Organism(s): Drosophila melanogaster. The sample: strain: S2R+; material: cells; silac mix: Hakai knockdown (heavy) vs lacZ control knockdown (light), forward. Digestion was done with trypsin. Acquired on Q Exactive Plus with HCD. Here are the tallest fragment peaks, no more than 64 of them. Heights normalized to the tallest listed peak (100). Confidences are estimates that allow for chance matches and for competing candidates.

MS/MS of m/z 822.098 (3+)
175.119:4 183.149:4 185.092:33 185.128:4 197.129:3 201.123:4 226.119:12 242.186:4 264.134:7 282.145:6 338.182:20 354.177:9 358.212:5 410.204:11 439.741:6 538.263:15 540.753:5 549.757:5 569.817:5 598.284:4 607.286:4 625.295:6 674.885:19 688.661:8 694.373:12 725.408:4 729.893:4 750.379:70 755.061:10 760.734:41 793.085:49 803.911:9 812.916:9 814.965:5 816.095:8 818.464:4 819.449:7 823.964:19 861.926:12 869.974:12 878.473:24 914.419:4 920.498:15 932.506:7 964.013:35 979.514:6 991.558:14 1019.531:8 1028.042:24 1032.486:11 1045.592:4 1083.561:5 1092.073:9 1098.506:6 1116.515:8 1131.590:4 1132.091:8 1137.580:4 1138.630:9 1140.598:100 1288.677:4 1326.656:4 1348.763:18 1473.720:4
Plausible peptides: {"SPPQQSTTSTTPLFIKPSVEYR": "firm, 99%"}
PTMs: none
Elemental formula: C110H174N28O36
Calculated monoisotopic mass: 2463.2646 Da
Intensity explained: 81%
Backbone bonds with an ion: 17 of 21
Source protein: Peptide-N(4)-(N-acetyl-beta-glucosaminyl)asparagine amidase (Pngl, Q7KRR5)
Protein positions: 126-147
Measured neutral mass: 2463.272 Da
Order taken from the database: P12-L13, P17-E20
Assigned peaks: 175.119 is y1, 185.092 is b2, 226.119 is int(PQ), 242.186 is int(IK), 264.134 is b3-H2O, 282.145 is b3, 338.182 is y2, 354.177 is int(PQQ), 358.212 is int(PLF), 410.204 is b4, 439.741 is y7 2+, 538.263 is b5, 569.817 is y9 2+, 607.286 is b6-H2O, 625.295 is b6, 674.885 is y11 2+, 725.408 is y12 2+, 750.379 is y6, 760.734 is y20 3+, 793.085 is y21 3+, 816.095 is precursor-H2O 3+, 819.449 is y14 2+, 869.974 is y15 2+, 878.473 is y7, 914.419 is b9, 920.498 is y16 2+, 964.013 is y17 2+, 991.558 is y8, 1019.531 is y18-NH3 2+, 1028.042 is y18 2+, 1083.561 is y19-NH3 2+, 1092.073 is y19 2+, 1098.506 is b11-H2O, 1116.515 is b11, 1131.590 is y20-H2O 2+, 1132.091 is y20-NH3 2+, 1138.630 is y9, 1140.598 is y20 2+, 1326.656 is b13, 1348.763 is y11, 1473.720 is b14